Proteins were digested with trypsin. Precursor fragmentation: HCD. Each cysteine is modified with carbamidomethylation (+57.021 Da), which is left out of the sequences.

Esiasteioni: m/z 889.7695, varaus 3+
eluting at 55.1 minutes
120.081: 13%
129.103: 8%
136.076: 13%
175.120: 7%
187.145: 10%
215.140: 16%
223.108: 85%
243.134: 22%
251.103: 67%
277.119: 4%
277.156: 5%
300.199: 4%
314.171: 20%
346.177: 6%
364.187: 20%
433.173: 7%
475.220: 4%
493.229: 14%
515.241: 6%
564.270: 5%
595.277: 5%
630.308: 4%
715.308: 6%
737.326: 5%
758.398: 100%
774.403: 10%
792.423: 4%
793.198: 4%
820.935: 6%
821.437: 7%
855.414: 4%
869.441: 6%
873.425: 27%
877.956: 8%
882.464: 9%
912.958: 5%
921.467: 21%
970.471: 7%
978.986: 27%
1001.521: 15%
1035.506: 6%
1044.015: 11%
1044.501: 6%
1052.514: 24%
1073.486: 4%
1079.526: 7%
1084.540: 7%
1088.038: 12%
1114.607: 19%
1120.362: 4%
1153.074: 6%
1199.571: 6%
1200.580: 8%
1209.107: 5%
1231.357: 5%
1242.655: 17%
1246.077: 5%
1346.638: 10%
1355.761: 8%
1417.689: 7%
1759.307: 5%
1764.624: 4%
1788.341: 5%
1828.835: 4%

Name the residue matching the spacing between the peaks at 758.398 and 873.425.
The residue mass of aspartate (D) is 115.027, which matches the gap of 115.027.

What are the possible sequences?
SYLEAFN(deam)SNGNNLQLKDPTCRPK, probability 0.98

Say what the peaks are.
immonium F (120.081); y1-H2O (129.103); immonium Y (136.076); LE-CO internal (215.140); a2 (223.108); LE internal (243.134); b2 (251.103); YL internal (277.156); LEA internal (314.171); b3-H2O (346.177); b3 (364.187); b4-H2O (475.220); b4 (493.229); PTCR internal (515.241); b5 (564.270); y6 (758.398); y13^2 (792.423); y14^2 (820.935); y14^2 isotope (821.437); y7-H2O (855.414); y15-NH3^2 (869.441); y7 (873.425); y15^2 (877.956); y16-NH3^2 (912.958); y16^2 (921.467); y17-NH3^2 (970.471); y17^2 (978.986); y8 (1001.521); y18-NH3^2 (1044.015); y18^2 (1052.514); y19-NH3^2 (1079.526); y19^2 (1088.038); y9 (1114.607); y21-NH3^2 (1200.580); y21^2 (1209.107); y10 (1242.655); y11 (1355.761)

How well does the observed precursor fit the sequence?
A theoretical m/z of 889.7659 puts the error at +4.0 ppm.

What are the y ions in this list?
y6, y7, y8, y9, y10, y11, y13, y14, y15, y16, y17, y18, y19 and y21.

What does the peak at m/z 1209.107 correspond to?
Identity of m/z 1209.107: y21^2 - the last 21 residues (LEAFNSNGNNLQLKDPTCRPK), charge 2+.

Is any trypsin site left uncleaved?
Missed sites: 1, after K16.